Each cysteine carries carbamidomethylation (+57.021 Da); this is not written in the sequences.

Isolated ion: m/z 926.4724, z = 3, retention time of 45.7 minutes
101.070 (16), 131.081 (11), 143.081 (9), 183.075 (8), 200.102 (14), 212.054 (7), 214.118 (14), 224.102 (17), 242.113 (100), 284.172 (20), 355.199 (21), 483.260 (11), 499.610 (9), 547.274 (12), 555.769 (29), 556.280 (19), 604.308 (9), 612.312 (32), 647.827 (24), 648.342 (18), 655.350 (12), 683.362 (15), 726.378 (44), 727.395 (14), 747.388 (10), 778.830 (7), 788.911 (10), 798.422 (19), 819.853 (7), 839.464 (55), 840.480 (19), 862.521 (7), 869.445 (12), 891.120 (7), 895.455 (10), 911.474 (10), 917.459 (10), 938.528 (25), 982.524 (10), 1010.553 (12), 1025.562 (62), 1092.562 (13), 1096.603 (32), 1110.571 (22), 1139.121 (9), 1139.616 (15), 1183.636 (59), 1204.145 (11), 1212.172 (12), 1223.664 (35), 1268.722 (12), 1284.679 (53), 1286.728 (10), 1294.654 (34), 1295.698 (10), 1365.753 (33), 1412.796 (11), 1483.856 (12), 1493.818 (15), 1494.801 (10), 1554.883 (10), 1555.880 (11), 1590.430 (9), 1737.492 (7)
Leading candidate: (ac)-AQIQQFHSQIAAQTSASVLAEELHK
How sure: very likely
Next best: none found
Modifications: acetylation on the N-terminus
Formula: C121H193N35O40
Theoretical neutral mass: 2776.4144 Da
Error: -6.8 ppm
Source protein: Kinectin (KTN1, Q86UP2)
Protein positions: 583-607
Taxon: Homo sapiens
Order not shown by the fragments: A1-Q2, Q5-H7, S8-Q9, A12-Q13, E21-L23, H24-K25
Ions assigned: imm Q = 101.070, int AA = 143.081, int AQ = 200.102, a2 = 214.118, b2-H2O = 224.102, b2 = 242.113, y2 = 284.172, b3 = 355.199, b4 = 483.260, b9++ = 555.769, b10++ = 612.312, b11++ = 647.827, y5 = 655.350, y6 = 726.378, b13++ = 747.388, y7 = 839.464, b7 = 895.455, y8 = 938.528, y9 = 1025.562, y10 = 1096.603, y11 = 1183.636, y12 = 1284.679, b11 = 1294.654

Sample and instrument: Material from Homo sapiens was analysed. Protein cleavage by trypsin. Ion dissociation was performed by HCD.